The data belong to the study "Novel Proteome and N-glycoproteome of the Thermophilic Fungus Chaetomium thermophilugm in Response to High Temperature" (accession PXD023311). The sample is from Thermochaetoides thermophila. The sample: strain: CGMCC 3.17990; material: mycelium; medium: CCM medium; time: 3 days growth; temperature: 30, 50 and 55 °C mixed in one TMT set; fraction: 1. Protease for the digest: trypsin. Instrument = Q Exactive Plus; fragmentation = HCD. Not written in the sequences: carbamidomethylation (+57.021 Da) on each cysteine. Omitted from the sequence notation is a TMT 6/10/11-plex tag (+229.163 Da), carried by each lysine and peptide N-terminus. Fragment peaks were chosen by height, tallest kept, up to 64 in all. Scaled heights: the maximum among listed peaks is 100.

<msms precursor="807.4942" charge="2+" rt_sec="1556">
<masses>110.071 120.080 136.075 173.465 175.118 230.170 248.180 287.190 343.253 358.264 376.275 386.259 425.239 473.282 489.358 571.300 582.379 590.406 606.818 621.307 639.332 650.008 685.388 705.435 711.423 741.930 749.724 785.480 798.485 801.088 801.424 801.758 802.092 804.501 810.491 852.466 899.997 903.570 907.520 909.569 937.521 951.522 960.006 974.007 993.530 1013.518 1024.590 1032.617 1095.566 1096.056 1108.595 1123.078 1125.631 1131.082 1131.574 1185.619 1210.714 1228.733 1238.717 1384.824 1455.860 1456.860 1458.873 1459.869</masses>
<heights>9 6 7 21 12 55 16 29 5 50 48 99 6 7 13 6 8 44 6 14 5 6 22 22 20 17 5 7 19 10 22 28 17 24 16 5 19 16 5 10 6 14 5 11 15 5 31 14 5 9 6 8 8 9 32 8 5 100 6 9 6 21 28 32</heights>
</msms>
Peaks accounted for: {"y1 +K": 376.275, "y2 +I": 489.358, "y3 +T": 590.406, "y4 +D": 705.435, "y5 +V": 804.501, "y6 +V": 903.570, "y7 +E": 1032.617, "y9 +PV": 1228.733, "b1 +G": 287.190, "b2 +V": 386.259, "b4 +PV": 582.379, "b5 +E": 711.423, "b6 +V": 810.491, "b8 +VD": 1024.590, "b9 +T": 1125.631, "b10 +I": 1238.717, "y9-H2O": 1210.714, "a2": 358.264, "parent-H2O++": 798.485, "internal VPVE": 425.239, "internal PVEVVD": 639.332, "tag ion": 230.170}
Best candidate: GVPVEVVDTIK
Estimated confidence: almost certain, 99%
Modified residues: only the fixed ones | Explained intensity: 55% | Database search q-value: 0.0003 | Source protein: Eukaryotic translation initiation factor 3 subunit B (PRT1, G0RXS6) | Position in protein: 452-462 | Protein's organism: Chaetomium thermophilum | Residues whose order the peaks leave open: P3-V4